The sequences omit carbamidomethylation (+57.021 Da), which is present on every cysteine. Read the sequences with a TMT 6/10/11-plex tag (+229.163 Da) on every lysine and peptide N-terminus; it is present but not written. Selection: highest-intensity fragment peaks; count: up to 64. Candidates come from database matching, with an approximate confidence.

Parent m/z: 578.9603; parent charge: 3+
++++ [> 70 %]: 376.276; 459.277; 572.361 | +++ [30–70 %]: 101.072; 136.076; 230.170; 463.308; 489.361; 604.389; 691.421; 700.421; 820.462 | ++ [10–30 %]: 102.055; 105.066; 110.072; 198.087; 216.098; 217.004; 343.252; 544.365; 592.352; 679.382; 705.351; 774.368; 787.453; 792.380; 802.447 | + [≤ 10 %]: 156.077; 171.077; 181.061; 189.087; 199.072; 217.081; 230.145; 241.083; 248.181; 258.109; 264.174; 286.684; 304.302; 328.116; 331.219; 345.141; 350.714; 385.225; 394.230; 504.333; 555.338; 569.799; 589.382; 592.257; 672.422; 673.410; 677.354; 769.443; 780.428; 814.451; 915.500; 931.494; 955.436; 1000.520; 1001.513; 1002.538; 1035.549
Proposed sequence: DCSLSYTSESK [99%]
Mods: only the fixed ones | Formula: C67[13C]8H121N15[15N]2O27S | Theoretical neutral mass: 1733.8548 Da | Precursor mass error: +2.5 ppm | Matched intensity: 29% | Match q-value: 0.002 | Observed mass: 1733.859 Da
Explained peaks: 102.055 = E immonium, 136.076 = Y immonium, 230.170 = intact tag, 376.276 = y_1, 463.308 = y_2, 592.257 = b_3, 592.352 = y_3, 679.382 = y_4, 705.351 = b_4, 774.368 = b_5-H2O, 780.428 = y_5, 792.380 = b_5, 955.436 = b_6
Likely co-fragmented peptide: TQIQSQESDLK (3+), giving 459.277 = b_2, 489.361 = y_2, 572.361 = b_3, 604.389 = y_3, 691.421 = y_4, 700.421 = b_4, 787.453 = b_5, 820.462 = y_5, 1035.549 = y_7

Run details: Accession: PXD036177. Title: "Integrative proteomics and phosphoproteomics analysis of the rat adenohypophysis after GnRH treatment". Organism of origin: Rattus norvegicus. Conditions of this sample: material: adenohypophysis; multiplexed conditions: negative control and GnRH (gonadorelin) treated. enzyme=trypsin. Note that the data were acquired on Q Exactive HF with HCD fragmentation.